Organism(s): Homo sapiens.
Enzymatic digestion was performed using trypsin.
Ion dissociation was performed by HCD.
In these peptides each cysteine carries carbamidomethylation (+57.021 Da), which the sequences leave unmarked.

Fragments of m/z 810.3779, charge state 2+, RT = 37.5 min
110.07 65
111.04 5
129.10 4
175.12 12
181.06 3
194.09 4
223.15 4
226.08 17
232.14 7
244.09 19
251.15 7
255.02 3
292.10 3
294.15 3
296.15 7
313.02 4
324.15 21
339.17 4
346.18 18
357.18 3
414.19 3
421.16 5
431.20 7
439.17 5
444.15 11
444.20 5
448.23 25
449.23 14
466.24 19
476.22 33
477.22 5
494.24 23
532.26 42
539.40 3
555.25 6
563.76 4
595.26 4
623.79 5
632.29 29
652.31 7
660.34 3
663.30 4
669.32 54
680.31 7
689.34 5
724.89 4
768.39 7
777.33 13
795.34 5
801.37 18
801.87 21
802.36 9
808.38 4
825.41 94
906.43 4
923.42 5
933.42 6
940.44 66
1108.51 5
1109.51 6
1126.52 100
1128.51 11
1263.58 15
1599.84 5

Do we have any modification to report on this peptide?
No, none to report.

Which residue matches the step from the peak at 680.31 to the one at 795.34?
Peak-to-peak difference 115.03; matches aspartate (D), residue mass 115.03.

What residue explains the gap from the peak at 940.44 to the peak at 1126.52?
The difference is 186.08, which corresponds to tryptophan (W), residue mass 186.08.

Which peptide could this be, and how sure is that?
ENLHWDGVHWNGR
P(correct): 99%

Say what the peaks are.
110.07	imm(H)
175.12	y1
223.15	internal-LH-28
226.08	b2-18
232.14	y2
244.09	b2
251.15	internal-LH
296.15	internal-HW-28
324.15	internal-HW
339.17	b3-18
346.18	y3
357.18	b3
439.17	internal-HWD
466.24	a4
476.22	b8^2
494.24	b4
532.26	y4
555.25	y9-17^2
563.76	y9^2
623.79	y10-17^2
632.29	y10^2
669.32	y5
680.31	b5
768.39	y6
777.33	b6-18
795.34	b6
801.37	p-18^2
801.87	p-17^2
808.38	y7-17
825.41	y7
923.42	y8-17
933.42	b8-18
940.44	y8
1108.51	y9-18
1109.51	y9-18+i
1126.52	y9
1263.58	y10

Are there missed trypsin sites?
No site was missed.

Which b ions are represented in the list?
b2, b3, b4, b5, b6 and b8.

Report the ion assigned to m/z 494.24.
The ion at m/z 494.24 is b4, corresponding to the first 4 residues (ENLH), charge 1+.